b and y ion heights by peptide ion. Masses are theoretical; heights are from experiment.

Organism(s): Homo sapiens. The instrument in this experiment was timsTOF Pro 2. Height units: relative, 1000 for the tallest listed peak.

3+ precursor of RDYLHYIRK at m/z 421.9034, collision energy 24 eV
```text
peak(272.135, 619) = b2
peak(343.174, 117) = b5(2+)
peak(358.714, 576) = y5(2+)
peak(416.298, 528) = y3
peak(424.706, 701) = b6(2+)
peak(435.199, 312) = b3
peak(548.283, 1000) = b4
peak(554.301, 771) = y8(2+)
peak(579.361, 688) = y4
peak(685.342, 264) = b5
peak(716.420, 247) = y5
```

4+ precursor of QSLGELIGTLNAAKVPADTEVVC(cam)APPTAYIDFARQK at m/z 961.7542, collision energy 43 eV
```text
peak(216.098, 122) = b2
peak(275.171, 174) = y2
peak(325.193, 162) = y5(2+)
peak(329.182, 192) = b3
peak(382.706, 186) = y6(2+)
peak(386.203, 122) = b4
peak(431.272, 174) = y3
peak(439.248, 112) = y7(2+)
peak(502.310, 153) = y4
peak(515.246, 320) = b5
peak(520.780, 76) = y8(2+)
peak(556.298, 116) = y9(2+)
peak(606.822, 202) = y10(2+)
peak(628.330, 488) = b6
peak(649.378, 118) = y5
peak(655.349, 71) = y11(2+)
peak(698.893, 220) = b14(2+)
peak(703.875, 1000) = y12(2+)
peak(739.394, 250) = y13(2+)
peak(741.414, 257) = b7
peak(748.428, 251) = b15(2+)
peak(764.405, 70) = y6
peak(796.954, 146) = b16(2+)
peak(798.436, 130) = b8
peak(819.409, 307) = y14(2+)
peak(832.473, 34) = b17(2+)
peak(868.943, 249) = y15(2+)
peak(877.489, 137) = y7
peak(889.986, 95) = b18(2+)
peak(899.483, 88) = b9
peak(918.477, 150) = y16(2+)
peak(940.510, 211) = b19(2+)
peak(982.999, 152) = y17(2+)
peak(1005.031, 378) = b20(2+)
peak(1012.567, 146) = b10
peak(1033.522, 16) = y18(2+)
peak(1040.552, 76) = y8
peak(1054.565, 180) = b21(2+)
peak(1091.036, 95) = y19(2+)
peak(1104.099, 119) = b22(2+)
peak(1111.589, 188) = y9
peak(1126.554, 201) = y20(2+)
peak(1126.610, 34) = b11
peak(1175.081, 674) = y21(2+)
peak(1197.647, 95) = b12
peak(1212.637, 134) = y10
peak(1219.633, 144) = b24(2+)
peak(1224.615, 228) = y22(2+)
peak(1268.684, 95) = b13
peak(1288.662, 91) = y23(2+)
peak(1309.690, 196) = y11
peak(1324.181, 135) = y24(2+)
peak(1359.700, 86) = y25(2+)
peak(1396.779, 95) = b14
peak(1406.743, 299) = y12
peak(1477.780, 46) = y13
peak(1495.848, 92) = b15
peak(1552.298, 73) = y29(2+)
peak(1598.316, 95) = b31(2+)
peak(1637.810, 100) = y14
```

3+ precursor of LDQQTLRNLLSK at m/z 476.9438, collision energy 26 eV
```text
peak(347.229, 76) = y3
peak(365.732, 503) = y6(2+)
peak(422.274, 610) = y7(2+)
peak(472.798, 166) = y8(2+)
peak(485.259, 469) = b8(2+)
peak(536.827, 396) = y9(2+)
peak(574.356, 272) = y5
peak(600.857, 365) = y10(2+)
peak(641.859, 369) = b11(2+)
peak(658.370, 1000) = y11(2+)
peak(730.457, 162) = y6
peak(843.541, 152) = y7
peak(1072.647, 248) = y9
```